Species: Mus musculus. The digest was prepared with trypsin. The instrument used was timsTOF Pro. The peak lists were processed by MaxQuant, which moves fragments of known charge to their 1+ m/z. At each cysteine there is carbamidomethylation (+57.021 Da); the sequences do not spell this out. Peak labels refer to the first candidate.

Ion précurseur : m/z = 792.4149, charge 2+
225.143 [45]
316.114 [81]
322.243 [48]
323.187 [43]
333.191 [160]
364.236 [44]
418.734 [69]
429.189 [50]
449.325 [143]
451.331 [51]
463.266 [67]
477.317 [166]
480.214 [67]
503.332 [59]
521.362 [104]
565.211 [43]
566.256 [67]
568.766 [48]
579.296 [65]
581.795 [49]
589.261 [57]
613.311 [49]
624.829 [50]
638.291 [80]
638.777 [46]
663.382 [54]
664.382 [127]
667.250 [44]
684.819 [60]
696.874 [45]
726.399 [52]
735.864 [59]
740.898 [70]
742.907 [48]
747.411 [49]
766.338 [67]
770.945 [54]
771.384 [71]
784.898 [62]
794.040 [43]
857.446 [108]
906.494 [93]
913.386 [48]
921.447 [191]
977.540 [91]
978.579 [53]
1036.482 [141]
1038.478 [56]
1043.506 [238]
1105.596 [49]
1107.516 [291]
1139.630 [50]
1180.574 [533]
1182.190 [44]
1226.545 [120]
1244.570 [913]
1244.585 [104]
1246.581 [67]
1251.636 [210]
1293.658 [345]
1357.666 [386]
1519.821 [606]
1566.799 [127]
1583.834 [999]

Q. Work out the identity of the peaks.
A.
mz,ion
333.191,y2
921.447,y7
1036.482,y8
1107.516,y9
1244.570,y10
477.317,b4
663.382,b6
1251.636,b11
857.446,y7-CH4SO
1043.506,y9-CH4SO
1180.574,y10-CH4SO
1293.658,y11-CH4SO
323.187,b6-H2O++
449.325,a4
316.114,int ADE
364.236,int IIH

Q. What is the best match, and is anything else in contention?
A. LIIHADELAQM(ox)WK (99%)

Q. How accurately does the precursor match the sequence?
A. The computed m/z is 792.4162; the error is therefore -1.6 ppm.

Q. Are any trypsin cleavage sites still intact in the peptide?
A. Zero.